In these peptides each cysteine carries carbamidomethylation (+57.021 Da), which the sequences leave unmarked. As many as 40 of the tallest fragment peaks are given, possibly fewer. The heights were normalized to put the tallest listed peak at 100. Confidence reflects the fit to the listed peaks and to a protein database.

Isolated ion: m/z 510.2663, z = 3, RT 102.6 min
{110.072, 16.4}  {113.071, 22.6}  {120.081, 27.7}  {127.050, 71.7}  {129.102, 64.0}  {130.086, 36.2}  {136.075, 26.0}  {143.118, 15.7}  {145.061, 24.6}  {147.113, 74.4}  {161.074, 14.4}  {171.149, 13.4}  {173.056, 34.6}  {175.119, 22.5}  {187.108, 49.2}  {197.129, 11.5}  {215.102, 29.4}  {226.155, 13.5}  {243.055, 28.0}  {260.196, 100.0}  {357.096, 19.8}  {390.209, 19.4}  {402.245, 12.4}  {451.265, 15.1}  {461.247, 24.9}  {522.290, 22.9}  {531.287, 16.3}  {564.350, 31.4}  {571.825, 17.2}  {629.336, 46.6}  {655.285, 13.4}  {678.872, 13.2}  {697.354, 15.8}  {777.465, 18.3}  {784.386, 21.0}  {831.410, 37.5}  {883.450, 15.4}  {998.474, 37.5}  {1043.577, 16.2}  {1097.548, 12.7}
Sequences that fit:
* GDVDVSGPKLEGDIK [0.55]
* GDVDVTGPKVEGDLK [0.45]
Neutral mass: 1527.777 Da
Assignments for the leading candidate:
y1: 147.113
y2: 260.196
y10: 1043.577
y10++: 522.290
y11++: 571.825
y12++: 629.336
y13++: 678.872
b2: 173.056
b11: 1097.548
y1-H2O: 129.102
y1-NH3: 130.086
a2: 145.061

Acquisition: Sample species: Homo sapiens. The sample: material: high-grade serous ovarian tumour tissue; clinical group: high-grade serous ovarian cancer. The proteins were cleaved with trypsin. The peptide ions were fragmented by HCD.